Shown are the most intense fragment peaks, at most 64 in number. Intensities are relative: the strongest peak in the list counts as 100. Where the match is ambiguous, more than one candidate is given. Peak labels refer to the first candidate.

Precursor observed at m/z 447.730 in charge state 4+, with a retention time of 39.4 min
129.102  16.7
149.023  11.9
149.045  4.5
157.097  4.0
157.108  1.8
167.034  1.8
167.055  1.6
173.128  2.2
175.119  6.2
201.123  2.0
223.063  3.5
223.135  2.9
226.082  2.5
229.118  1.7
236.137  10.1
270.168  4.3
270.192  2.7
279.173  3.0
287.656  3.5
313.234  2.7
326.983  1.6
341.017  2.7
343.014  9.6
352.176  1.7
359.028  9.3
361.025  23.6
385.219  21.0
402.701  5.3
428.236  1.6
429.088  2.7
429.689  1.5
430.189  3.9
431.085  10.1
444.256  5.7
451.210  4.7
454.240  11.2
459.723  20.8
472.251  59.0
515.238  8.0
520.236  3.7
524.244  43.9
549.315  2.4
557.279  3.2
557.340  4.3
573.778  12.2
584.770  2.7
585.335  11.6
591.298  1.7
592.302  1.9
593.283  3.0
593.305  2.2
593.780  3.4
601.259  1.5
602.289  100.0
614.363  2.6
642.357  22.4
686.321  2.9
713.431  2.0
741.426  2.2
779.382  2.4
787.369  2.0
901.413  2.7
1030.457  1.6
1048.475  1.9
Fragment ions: y1 +R (175.119), y3^2+ +NR (223.135), y4^2+ +E (287.656), y5^2+ +E (352.176), y6^2+ +T (402.701), y7^2+ +N (459.723), y8^2+ +E (524.244), y9^2+ +V (573.778), y10^2+ +G (602.289), b2 +RL (270.192), b3 +D (385.219), b4 +S (472.251), b5 +I (585.335), b6 +G (642.357), b7 +V (741.426), y1-H2O (157.108), y3-NH3 (428.236), y4-NH3 (557.279), y5-NH3 (686.321), y6-NH3 (787.369), y7-NH3 (901.413), y7-NH3^2+ (451.210), y8-NH3 (1030.457), y8-H2O^2+ (515.238), y10-H2O^2+ (593.283), y10-NH3^2+ (593.780), b4-H2O (454.240), a4 (444.256), a5 (557.340), a6 (614.363), a7 (713.431), int GV-CO (129.102), int GV (157.097), int SI-CO (173.128), int SI (201.123), int LD (229.118)
Candidates:
1. RLDSIGVENTEENRR: almost certain, 99%
Modifications: none; Formula: C71H122N26O28; Calculated mass: 1786.8922 Da; Share of listed intensity explained: 75%; Backbone bonds with an ion: 12 of 14; Source protein: Fructose-bisphosphate aldolase 1, chloroplastic (ALDCHL, Q42690); Position in protein: 61-75; Protein's organism: Chlamydomonas reinhardtii; Neutral mass: 1786.891 Da; Residues whose order the peaks leave open: R1-L2, N13-R14

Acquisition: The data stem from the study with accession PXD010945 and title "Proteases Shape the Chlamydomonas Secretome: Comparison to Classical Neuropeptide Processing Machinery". The material is from Chlamydomonas reinhardtii. Experimental condition: material: soluble secretome of mating gametes; extract: SDS-PAGE gel slice, tryptic digest. Proteins were subjected to digestion with trypsin. Instrument used: Orbitrap Fusion.